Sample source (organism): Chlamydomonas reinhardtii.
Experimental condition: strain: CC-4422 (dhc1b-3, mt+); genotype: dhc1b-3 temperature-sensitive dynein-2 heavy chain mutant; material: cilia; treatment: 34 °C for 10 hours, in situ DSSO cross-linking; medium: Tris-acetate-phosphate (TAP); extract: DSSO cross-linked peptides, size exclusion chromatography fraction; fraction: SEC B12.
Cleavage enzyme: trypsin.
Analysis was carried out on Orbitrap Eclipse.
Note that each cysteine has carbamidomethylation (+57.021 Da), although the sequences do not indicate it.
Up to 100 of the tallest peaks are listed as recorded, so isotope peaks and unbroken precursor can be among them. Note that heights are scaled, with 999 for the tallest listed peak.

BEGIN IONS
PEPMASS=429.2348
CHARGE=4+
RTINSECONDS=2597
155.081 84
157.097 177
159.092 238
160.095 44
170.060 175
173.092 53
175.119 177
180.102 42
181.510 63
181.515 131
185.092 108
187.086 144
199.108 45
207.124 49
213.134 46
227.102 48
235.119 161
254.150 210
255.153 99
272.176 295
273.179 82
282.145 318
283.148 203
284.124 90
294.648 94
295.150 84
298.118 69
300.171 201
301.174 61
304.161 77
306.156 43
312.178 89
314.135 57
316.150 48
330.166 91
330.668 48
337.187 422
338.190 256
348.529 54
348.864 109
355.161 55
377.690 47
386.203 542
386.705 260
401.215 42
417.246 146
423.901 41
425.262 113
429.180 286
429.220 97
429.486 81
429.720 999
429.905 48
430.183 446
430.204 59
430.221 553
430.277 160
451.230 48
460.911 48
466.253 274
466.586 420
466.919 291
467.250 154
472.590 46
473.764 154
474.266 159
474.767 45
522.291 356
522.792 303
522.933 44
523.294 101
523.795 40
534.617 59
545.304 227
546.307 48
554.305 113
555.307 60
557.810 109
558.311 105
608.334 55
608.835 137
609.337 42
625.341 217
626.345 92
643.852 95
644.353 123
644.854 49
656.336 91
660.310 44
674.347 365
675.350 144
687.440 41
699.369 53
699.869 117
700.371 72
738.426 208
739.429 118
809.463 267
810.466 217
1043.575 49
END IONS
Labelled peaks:
| m/z | ion |
|---|---|
| 159.09 | imm W |
| 160.10 | imm W M+1 |
| 175.12 | y1 |
| 213.13 | y3++ |
| 272.18 | a2 |
| 273.18 | a2 M+1 |
| 300.17 | b2 |
| 301.17 | b2 M+1 |
| 306.16 | int. APH |
| 312.18 | y2 |
| 348.53 | y9+++ |
| 425.26 | y3 |
| 451.23 | int. AELH |
| 473.76 | y8++ |
| 474.27 | y8++ M+1 |
| 474.77 | y8++ M+2 |
| 522.29 | y9++ |
| 522.79 | y9++ M+1 |
| 523.29 | y9++ M+2 |
| 523.80 | y9++ M+3 |
| 554.31 | y4 |
| 555.31 | y4 M+1 |
| 557.81 | y10++ |
| 558.31 | y10++ M+1 |
| 608.33 | y11++ |
| 625.34 | y5 |
| 626.35 | y5 M+1 |
| 643.85 | y12++ |
| 644.35 | y12++ M+1 |
| 644.85 | y12++ M+2 |
| 699.37 | y13-NH3++ |
| 738.43 | y6 |
| 739.43 | y6 M+1 |
| 809.46 | y7 |
| 810.47 | y7 M+1 |
| 1043.58 | y9 |
Call: LWQATAPHALAELHR 0.99
Bond coverage: 13 of 14
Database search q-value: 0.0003
Protein: Uncharacterized protein (CHLRE_06g258363v5, A0A2K3DMI6)
Location: 1775-1789
Precursor neutral mass: 1712.910 Da